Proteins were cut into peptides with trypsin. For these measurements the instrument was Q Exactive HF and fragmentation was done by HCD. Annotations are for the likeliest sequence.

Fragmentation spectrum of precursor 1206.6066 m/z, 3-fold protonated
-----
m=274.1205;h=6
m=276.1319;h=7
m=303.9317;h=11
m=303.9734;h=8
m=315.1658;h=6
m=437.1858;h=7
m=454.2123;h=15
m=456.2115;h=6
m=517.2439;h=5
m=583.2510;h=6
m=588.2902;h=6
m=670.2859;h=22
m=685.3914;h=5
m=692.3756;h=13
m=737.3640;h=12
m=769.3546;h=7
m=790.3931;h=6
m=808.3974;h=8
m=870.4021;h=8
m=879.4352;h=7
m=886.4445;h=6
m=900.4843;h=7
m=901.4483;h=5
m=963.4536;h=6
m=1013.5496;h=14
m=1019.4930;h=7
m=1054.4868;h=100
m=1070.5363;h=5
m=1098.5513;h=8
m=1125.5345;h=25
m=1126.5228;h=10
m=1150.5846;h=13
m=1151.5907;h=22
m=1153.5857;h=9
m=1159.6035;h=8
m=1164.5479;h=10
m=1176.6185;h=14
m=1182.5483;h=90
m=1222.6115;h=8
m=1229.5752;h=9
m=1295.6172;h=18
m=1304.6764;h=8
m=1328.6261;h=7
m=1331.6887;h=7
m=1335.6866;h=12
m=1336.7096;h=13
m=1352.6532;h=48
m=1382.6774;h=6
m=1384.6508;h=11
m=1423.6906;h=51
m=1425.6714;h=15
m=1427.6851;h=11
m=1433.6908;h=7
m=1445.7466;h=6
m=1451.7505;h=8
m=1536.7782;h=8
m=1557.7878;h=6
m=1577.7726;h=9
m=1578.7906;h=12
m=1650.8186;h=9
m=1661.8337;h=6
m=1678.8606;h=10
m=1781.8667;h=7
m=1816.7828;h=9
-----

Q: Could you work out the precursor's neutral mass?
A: (m/z − 1.00728) × 3 = 3616.798 Da.

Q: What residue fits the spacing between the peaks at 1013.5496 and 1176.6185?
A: The residue mass of tyrosine (Y) is 163.0633, which matches the gap of 163.0689.

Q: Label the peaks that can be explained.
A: 454.21 = y3, 583.25 = y4, 670.29 = y5, 769.35 = y6, 870.40 = y7, 1054.49 = y9, 1125.53 = y10, 1182.55 = y11, 1295.62 = y12, 1352.65 = y13, 1423.69 = y14, 1536.78 = y15, 1650.82 = y16, 1781.87 = y17, 315.17 = b3, 685.39 = b6, 900.48 = b8, 1013.55 = b9, 1176.62 = b10, 1304.68 = b11, 1451.75 = b12, 1678.86 = b14, 437.19 = y3-NH3, 1164.55 = y11-H2O, 1159.60 = b10-NH3, 1661.83 = b14-NH3, 1153.59 = b21-NH3^2, 276.13 = internal-QF

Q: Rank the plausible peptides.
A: ISNLKENTLYQFQVSAMNIAGLGAPSTVSEC(+57.02)FK, secure, 99%